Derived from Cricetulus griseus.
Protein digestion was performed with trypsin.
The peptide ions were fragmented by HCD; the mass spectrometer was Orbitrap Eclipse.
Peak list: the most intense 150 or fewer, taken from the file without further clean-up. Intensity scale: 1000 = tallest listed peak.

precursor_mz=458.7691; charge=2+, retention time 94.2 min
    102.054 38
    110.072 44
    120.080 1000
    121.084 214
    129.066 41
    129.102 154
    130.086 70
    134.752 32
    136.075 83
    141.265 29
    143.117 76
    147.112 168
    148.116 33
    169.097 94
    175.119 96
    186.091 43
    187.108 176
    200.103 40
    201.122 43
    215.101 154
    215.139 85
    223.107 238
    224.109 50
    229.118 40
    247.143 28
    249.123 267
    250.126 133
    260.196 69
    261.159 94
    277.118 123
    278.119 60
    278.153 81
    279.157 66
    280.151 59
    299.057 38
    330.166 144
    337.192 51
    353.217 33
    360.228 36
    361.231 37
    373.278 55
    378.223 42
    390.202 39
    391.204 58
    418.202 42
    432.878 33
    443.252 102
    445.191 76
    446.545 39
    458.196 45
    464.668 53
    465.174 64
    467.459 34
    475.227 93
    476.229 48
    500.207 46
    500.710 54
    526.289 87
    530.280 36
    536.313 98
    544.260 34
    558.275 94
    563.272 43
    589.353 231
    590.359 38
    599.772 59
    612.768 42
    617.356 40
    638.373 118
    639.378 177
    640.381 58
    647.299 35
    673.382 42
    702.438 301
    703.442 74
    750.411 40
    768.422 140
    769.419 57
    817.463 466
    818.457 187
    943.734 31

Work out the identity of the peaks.
m/z 147.112: y1+
m/z 260.196: y2+
m/z 373.278: y3+
m/z 589.353: y5+
m/z 702.438: y6+
m/z 817.463: y7+
m/z 215.101: b2+
m/z 544.260: b5+
m/z 129.102: y1-H2O+
m/z 130.086: y1-NH3+
m/z 187.108: a2+
m/z 330.166: int. DIT
m/z 445.191: int. DITD
m/z 148.116: y1+ isotope
m/z 590.359: y5+ isotope
m/z 703.442: y6+ isotope

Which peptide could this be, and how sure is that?
VDITDLIK
Confidence: 99%